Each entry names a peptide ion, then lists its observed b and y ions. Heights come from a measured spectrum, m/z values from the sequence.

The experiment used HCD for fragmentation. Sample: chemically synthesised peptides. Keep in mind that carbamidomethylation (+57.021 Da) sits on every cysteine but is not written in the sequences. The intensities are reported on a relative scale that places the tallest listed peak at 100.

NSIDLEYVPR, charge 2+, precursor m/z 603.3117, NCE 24
175.119 2 y_1
202.082 34 b_2
272.172 32 y_2
315.166 27 b_3
371.240 14 y_3
388.719 1 y_6^2
430.193 14 b_4
502.774 6 y_8^2
534.303 31 y_4
543.277 4 b_5
546.290 2 y_9^2
663.346 37 y_5
672.320 4 b_6
776.430 26 y_6
835.383 2 b_7
891.457 100 y_7
934.452 2 b_8
1004.541 35 y_8
1091.573 3 y_9

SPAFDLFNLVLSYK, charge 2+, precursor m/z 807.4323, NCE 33
147.113 30 y_1
185.092 100 b_2
256.129 98 b_3
310.176 22 y_2
397.208 48 y_3
403.198 15 b_4
510.292 55 y_4
518.225 32 b_5
609.361 20 y_5
631.309 10 b_6
722.445 11 y_6
778.377 10 b_7
836.488 33 y_7
983.556 57 y_8
1096.640 31 y_9
1211.667 47 y_10
1358.735 32 y_11
1429.773 18 y_12

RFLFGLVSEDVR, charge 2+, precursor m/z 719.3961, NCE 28
175.119 5 y_1
274.187 100 y_2
389.214 3 y_3
734.435 1 b_6
833.503 2 b_7
1049.578 2 b_9
1164.605 63 b_10
1263.673 2 b_11
1281.684 3 y_11

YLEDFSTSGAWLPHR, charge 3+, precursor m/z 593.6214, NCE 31
175.119 17 y_1
205.119 5 y_3^2
277.155 19 b_2
312.178 7 y_2
354.701 2 y_5^2
406.197 2 b_3
409.231 100 y_3
462.246 2 y_8^2
512.770 3 y_9^2
521.224 3 b_4
522.315 30 y_4
556.286 4 y_10^2
629.820 4 y_11^2
668.293 2 b_5
687.333 4 y_12^2
708.394 29 y_5
751.855 6 y_13^2
755.325 2 b_6
779.431 8 y_6
808.397 2 y_14^2
836.453 22 y_7
923.485 25 y_8
1024.532 13 y_9
1071.463 2 b_10
1111.564 11 y_10
1258.633 2 y_11

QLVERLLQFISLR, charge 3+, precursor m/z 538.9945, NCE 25
175.119 3 y_1
242.150 12 b_2
244.663 4 y_4^2
288.203 2 y_2
318.197 6 y_5^2
341.218 3 b_3
370.227 4 b_6^2
375.235 35 y_3
382.227 5 y_6^2
426.769 2 b_7^2
488.319 28 y_4
490.798 3 b_8^2
573.361 9 y_9^2
635.388 57 y_5
637.883 41 y_10^2
687.417 100 y_11^2
739.446 2 b_6
743.959 13 y_12^2
763.446 34 y_6
852.530 3 b_7
876.530 4 y_7
980.589 1 b_8

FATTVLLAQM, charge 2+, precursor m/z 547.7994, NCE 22
150.058 100 y_1
219.113 21 b_2
278.117 73 y_2
320.160 12 b_3
349.154 78 y_3
421.208 8 b_4
462.238 56 y_4
520.277 36 b_5
575.322 41 y_5
633.361 45 b_6
674.391 8 y_6
746.445 40 b_7
775.438 6 y_7
817.482 20 b_8
945.540 20 b_9

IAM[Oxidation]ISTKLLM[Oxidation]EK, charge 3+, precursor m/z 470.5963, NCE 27
147.113 3 y_1
185.128 10 b_2
276.155 2 y_2
332.164 5 b_3
423.191 3 y_3
439.754 1 y_7^2
483.270 6 y_8^2
536.275 5 y_4
539.812 13 y_9^2
613.330 42 y_10^2
648.849 100 y_11^2
649.359 62 y_5
777.454 2 y_6
878.502 2 y_7
965.534 7 y_8
1078.618 3 y_9

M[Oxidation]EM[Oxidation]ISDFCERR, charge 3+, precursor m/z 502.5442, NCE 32
166.114 15 y_2^2
175.119 13 y_1
277.085 13 b_2
310.650 2 y_4^2
331.220 10 y_2
384.185 100 y_5^2
424.121 8 b_3
441.698 18 y_6^2
485.214 96 y_7^2
541.756 83 y_8^2
615.274 38 y_9^2
679.795 14 y_10^2
767.362 2 y_5
969.421 1 y_7

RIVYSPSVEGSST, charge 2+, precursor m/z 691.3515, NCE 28
120.066 15 y_1
207.098 66 y_2
270.192 7 b_2
294.130 8 y_3
351.151 10 y_4
358.708 2 b_6^2
369.261 30 b_3
402.224 7 b_7^2
451.758 12 b_8^2
480.194 29 y_5
516.280 39 b_9^2
532.324 50 b_4
544.790 39 b_10^2
588.306 15 b_11^2
619.356 72 b_5
631.822 2 b_12^2
763.347 23 y_8
803.441 40 b_7
850.379 9 y_9
902.509 100 b_8
1013.442 2 y_10
1031.552 70 b_9
1088.573 41 b_10
1175.605 60 b_11
1262.638 5 b_12

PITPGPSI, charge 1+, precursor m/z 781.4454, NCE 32
211.144 9 b_2
219.134 3 y_2
312.192 8 b_3
316.187 37 y_3
373.208 18 y_4
466.266 2 b_5
470.261 100 y_5
571.309 21 y_6

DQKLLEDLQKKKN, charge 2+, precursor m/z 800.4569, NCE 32
133.061 30 y_1
244.093 66 b_2
261.156 69 y_2
372.188 29 b_3
389.251 43 y_3
485.272 94 b_4
517.346 31 y_4
558.325 2 y_9^2
598.356 27 b_5
614.867 4 y_10^2
645.404 11 y_5
670.383 27 b_11^2
678.914 47 y_11^2
727.398 18 b_6
734.430 100 b_12^2
742.943 33 y_12^2
758.488 25 y_6
842.425 16 b_7
873.515 24 y_7
955.509 6 b_8
1002.558 36 y_8
1083.568 9 b_9
1115.642 56 y_9
1228.726 35 y_10
1339.758 12 b_11
1356.821 8 y_11

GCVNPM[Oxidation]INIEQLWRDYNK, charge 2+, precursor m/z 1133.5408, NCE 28
218.059 38 b_2
261.156 12 y_2
317.128 25 b_3
424.219 25 y_3
431.171 25 b_4
539.246 12 y_4
695.347 25 y_5
788.343 25 b_7
881.426 25 y_6
918.459 100 y_14^2
975.481 38 y_15^2
1025.015 12 y_16^2
1122.569 12 y_8
1251.612 12 y_9
1364.696 12 y_10
1478.739 25 y_11

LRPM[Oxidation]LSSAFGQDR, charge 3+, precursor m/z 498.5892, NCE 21
175.119 2 y_1
257.644 7 b_4^2
270.192 8 b_2
290.146 3 y_2
311.651 37 y_5^2
314.186 18 b_5^2
347.169 9 y_6^2
357.702 48 b_6^2
390.685 7 y_7^2
401.218 10 b_7^2
418.204 9 y_3
436.737 24 b_8^2
475.226 97 y_4
510.271 20 b_9^2
514.281 16 b_4
612.788 9 y_11^2
622.294 100 y_5
627.365 24 b_5
693.331 29 y_6
714.397 15 b_6
780.363 45 y_7
801.429 18 b_7
867.396 8 y_8
872.466 47 b_8